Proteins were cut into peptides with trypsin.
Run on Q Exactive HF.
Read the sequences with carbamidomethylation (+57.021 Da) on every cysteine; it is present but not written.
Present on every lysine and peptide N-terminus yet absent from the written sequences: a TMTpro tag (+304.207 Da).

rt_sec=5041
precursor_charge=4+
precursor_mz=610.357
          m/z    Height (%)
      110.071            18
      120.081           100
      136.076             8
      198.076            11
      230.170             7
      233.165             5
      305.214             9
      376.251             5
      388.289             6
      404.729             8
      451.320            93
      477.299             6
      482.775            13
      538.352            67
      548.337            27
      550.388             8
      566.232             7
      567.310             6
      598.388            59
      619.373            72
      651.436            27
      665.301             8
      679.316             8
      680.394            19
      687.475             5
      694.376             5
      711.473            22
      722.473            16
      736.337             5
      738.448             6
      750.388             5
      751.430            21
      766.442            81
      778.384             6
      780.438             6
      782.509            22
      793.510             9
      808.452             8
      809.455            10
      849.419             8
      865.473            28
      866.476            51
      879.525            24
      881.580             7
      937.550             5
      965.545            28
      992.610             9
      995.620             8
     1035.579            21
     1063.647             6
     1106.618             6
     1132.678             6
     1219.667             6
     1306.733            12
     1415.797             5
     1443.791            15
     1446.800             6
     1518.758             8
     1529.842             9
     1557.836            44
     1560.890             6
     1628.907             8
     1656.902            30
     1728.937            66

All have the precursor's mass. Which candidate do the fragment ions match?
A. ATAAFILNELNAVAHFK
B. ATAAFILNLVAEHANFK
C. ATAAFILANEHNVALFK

It's C: ATAAFILANEHNVALFK. Looking at matched b and y ions, we get 11 for A, 12 for B and 20 for C.

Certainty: almost certain
Marked peaks: 451.32 is y1 | 598.39 is y2 | 711.47 is y3 | 782.51 is y4 | 881.58 is y5 | 995.62 is y6 | 1132.68 is y7 | 1446.80 is y10 | 376.25 is b1 | 477.30 is b2 | 548.34 is b3 | 619.37 is b4 | 766.44 is b5 | 879.53 is b6 | 992.61 is b7 | 1063.65 is b8 | 1306.73 is b10 | 1443.79 is b11 | 1557.84 is b12 | 1656.90 is b13 | 738.45 is a5 | 1415.80 is a11 | 1529.84 is a12 | 1628.91 is a13 | 110.07 is Imm-H | 120.08 is Imm-F | 305.21 is intact tag
Apparently also in the isolation window: DFLAGGVAAAISK (3+, m/z 610.03): 538.35 is y2 | 567.31 is b2 | 651.44 is y3 | 680.39 is b3 | 722.47 is y4 | 751.43 is b4 | 793.51 is y5 | 808.45 is b5 | 865.47 is b6 | 1035.58 is b8 | 1106.62 is b9